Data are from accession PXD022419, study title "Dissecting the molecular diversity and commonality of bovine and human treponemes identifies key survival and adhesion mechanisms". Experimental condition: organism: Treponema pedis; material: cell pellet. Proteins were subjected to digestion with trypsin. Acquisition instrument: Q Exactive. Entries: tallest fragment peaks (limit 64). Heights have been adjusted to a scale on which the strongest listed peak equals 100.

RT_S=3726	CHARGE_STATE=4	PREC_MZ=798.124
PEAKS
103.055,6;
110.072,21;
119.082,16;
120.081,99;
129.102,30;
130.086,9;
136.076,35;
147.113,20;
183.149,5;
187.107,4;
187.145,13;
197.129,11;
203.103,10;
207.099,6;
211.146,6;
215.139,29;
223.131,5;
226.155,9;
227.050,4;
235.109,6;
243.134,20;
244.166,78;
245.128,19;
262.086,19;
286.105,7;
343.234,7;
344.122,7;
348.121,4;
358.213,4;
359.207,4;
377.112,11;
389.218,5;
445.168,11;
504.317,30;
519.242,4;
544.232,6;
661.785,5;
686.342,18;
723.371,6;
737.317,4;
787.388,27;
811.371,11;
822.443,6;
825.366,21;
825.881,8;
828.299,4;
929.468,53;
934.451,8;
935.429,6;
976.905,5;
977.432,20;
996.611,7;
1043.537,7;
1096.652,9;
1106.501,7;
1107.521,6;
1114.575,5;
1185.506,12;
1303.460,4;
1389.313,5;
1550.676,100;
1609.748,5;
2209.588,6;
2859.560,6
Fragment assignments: 147.113 = y1 +K; 244.166 = y2 +P; 343.234 = y3 +V; 686.342 = y6 +NND; 787.388 = y7 +T; 934.451 = y8 +F; 1106.501 = y10 +GD; 262.086 = b2 +TC(cam); 377.112 = b3 +D; 828.299 = b6 +C(cam)YK; 1185.506 = b9 +PIF; 661.785 = b10^2 +H; 1550.676 = b12 +ID; 825.366 = b13^2 +V; 935.429 = b15^2 +YG; 129.102 = y1-H2O; 130.086 = y1-NH3; 226.155 = y2-H2O; 977.432 = b16-NH3^2; 183.149 = int. PI-CO; 187.145 = int. TI-CO; 197.129 = int. VP; 211.146 = int. PI; 215.139 = int. TI; 344.122 = int. NND; 358.213 = int. PIF; 389.218 = int. YKP; 445.168 = int. TNND; 110.072 = imm H; 120.081 = imm F; 136.076 = imm Y
Match: TC(cam)DC(cam)YKPIFHIDVYGTIGDFTNNDVPK
Assignment confidence: high, 99%
PTMs: carbamidomethylation on C2 and carbamidomethylation on C4
Chemical formula: C142H209N35O45S2
Theoretical neutral mass: 3188.4583 Da
Share of listed intensity explained: 68%
Cleavages seen: 15 of 26
Precursor neutral mass: 3188.467 Da